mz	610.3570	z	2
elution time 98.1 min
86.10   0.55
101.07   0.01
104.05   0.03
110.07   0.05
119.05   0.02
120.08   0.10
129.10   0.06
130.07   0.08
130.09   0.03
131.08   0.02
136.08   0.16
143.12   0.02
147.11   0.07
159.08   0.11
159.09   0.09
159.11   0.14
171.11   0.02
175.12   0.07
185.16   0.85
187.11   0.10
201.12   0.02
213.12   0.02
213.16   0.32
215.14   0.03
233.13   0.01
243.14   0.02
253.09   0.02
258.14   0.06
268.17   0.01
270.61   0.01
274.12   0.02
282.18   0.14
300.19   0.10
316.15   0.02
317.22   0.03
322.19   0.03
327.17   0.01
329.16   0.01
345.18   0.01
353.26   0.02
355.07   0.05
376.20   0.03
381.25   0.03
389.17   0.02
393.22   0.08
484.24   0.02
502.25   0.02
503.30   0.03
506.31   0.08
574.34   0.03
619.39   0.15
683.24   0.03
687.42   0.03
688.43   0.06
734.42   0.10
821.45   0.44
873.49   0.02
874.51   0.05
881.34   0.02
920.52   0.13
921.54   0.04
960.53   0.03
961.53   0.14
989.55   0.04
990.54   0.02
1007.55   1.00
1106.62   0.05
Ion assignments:
175.12 → y1 +R
322.19 → y2 +F
393.22 → y3 +A
506.31 → y4 +I
619.39 → y5 +L
734.42 → y6 +D
821.45 → y7 +S
920.52 → y8 +V
1007.55 → y9 +S
1106.62 → y10 +V
213.16 → b2 +LV
300.19 → b3 +S
376.20 → y3-NH3
989.55 → y9-H2O
282.18 → b3-H2O
381.25 → b4-H2O
185.16 → a2
159.11 → VS-CO internal
187.11 → VS internal
316.15 → SDL internal
389.17 → SVSD internal
86.10 → immonium L/I
120.08 → immonium F
Call: LVSVSDLIAFR (confidence 99%)
Modified residues: none; Formula: C56H94N14O16; Precursor mass error: +1.8 ppm; Explained intensity: 73%; Cleavages seen: 10 of 10; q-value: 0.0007; Order taken from the database: none

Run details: Sample species: Methylocystis hydrogenophila. Protein cleavage by trypsin. The instrument in this experiment was Q Exactive.